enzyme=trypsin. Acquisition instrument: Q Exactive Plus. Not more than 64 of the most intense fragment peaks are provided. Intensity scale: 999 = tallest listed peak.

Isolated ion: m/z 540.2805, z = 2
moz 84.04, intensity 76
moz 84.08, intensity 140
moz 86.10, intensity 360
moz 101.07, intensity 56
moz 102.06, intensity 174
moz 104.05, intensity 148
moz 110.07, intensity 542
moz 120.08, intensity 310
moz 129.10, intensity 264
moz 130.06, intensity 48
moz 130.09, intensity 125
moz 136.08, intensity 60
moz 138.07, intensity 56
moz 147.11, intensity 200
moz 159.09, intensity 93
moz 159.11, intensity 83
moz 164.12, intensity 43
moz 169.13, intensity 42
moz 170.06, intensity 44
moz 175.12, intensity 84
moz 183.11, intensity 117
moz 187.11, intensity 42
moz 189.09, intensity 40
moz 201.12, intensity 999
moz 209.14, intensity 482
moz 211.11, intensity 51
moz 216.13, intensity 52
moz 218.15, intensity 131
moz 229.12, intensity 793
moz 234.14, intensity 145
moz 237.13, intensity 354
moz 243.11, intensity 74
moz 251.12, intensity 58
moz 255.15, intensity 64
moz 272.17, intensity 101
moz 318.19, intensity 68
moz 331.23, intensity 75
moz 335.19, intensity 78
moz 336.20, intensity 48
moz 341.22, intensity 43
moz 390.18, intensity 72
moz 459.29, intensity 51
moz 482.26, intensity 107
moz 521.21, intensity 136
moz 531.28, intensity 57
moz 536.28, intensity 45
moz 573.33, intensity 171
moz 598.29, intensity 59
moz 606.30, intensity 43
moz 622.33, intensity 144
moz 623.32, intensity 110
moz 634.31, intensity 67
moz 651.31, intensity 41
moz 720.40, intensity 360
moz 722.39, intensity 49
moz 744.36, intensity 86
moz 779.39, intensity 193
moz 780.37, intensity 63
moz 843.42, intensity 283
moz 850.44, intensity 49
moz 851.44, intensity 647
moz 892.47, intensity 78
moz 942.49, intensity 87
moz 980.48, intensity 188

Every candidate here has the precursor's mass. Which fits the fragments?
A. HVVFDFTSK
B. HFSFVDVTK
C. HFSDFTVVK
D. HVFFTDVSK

A - HVVFDFTSK. Match counts for b and y ions: 10 for A, 2 for B, 2 for C and 6 for D.

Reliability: 0.99
Labelled peaks:
m/z 110.07: immonium H
m/z 209.14: a2
m/z 237.13: b2
m/z 120.08: immonium F
m/z 843.42: y7
m/z 129.10: y1-H2O
m/z 147.11: y1
m/z 234.14: y2
m/z 84.08: immonium K-NH3
m/z 130.09: y1-NH3
m/z 482.26: y4
m/z 942.49: y8
m/z 744.36: y6
m/z 335.19: y3
m/z 318.19: b3-H2O
m/z 598.29: b5
m/z 216.13: y2-H2O
m/z 336.20: b3